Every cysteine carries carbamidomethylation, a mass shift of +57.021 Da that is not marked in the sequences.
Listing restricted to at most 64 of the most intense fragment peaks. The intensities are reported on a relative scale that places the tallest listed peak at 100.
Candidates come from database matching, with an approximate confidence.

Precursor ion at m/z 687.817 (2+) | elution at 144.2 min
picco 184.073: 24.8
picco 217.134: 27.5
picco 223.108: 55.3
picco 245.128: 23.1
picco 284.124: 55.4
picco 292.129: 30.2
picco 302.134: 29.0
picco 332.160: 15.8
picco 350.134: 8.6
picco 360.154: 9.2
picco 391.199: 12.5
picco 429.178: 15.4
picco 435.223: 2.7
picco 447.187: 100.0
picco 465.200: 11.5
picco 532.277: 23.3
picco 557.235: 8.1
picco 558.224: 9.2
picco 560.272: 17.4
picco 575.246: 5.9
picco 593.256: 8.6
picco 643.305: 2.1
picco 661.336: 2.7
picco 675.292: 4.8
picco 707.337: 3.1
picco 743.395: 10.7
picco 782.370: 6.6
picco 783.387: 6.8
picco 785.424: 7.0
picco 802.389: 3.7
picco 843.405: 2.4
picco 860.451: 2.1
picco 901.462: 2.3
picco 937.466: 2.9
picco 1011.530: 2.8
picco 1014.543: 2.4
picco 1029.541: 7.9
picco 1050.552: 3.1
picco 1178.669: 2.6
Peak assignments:
m/z 223.108: y2
m/z 782.370: y7
m/z 302.134: b3
m/z 465.200: b4
m/z 593.256: b5
m/z 284.124: b3-H2O
m/z 447.187: b4-H2O
m/z 575.246: b5-H2O
m/z 217.134: internal PF-CO
m/z 245.128: internal PF
m/z 292.129: internal YQ
m/z 332.160: internal PFS
m/z 350.134: internal FSD
m/z 391.199: internal VYQ
m/z 560.272: internal PFSDI
m/z 707.337: internal PFSDIF
Rank 1: N(+0.98)SVYQPFSDIFG
Confidence: 0.70
Neutral mass: 1373.619 Da

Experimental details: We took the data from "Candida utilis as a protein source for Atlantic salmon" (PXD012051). Sample species: Salmo salar. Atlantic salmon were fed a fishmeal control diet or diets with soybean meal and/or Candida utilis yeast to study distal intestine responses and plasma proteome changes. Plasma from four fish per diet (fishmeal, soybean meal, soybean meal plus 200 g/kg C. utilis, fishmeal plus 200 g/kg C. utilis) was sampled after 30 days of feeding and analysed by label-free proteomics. Conditions of this sample: material: blood plasma. Proteins were cut into peptides with trypsin. Instrument | Q Exactive.